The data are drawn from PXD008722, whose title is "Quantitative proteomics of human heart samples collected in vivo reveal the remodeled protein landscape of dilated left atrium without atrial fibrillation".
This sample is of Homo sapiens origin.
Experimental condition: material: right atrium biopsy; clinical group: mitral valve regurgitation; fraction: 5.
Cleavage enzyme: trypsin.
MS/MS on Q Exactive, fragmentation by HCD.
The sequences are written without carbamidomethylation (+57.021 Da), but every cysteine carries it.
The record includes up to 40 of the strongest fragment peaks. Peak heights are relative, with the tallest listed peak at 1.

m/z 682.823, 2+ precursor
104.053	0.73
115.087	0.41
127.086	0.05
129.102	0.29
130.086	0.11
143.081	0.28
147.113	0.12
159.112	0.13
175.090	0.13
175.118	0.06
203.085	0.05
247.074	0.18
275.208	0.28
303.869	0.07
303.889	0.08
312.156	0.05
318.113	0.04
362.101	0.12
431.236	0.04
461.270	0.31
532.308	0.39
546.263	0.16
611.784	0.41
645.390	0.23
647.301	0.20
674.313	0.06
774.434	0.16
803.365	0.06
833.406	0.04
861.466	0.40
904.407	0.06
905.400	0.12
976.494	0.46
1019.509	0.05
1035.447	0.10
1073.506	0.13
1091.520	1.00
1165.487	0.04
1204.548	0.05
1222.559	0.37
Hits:
1) AAMDN(+0.98)SEIAGEKK (firm, 99%)
Formula: C55H93N15O23S | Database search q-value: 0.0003 | Protein match: MICOS complex subunit MIC60 (IMMT, Q16891) | Organism: Homo sapiens
Peak labels:
  147.11 y1
  275.21 y2
  461.27 y4
  532.31 y5
  645.39 y6
  774.43 y7
  861.47 y8
  431.24 y8^2
  976.49 y9
  1091.52 y10
  546.26 y10^2
  1222.56 y11
  611.78 y11^2
  647.30 y12^2
  143.08 b2
  129.10 y1-H2O
  130.09 y1-NH3
  1073.51 y10-H2O
  1204.55 y11-H2O
  115.09 a2
  674.31 p-NH3^2
  175.09 AM-CO internal
  203.09 AM internal
  247.07 MD internal
  318.11 AMD internal
  362.10 MDN(+0.98) internal
  104.05 imm. M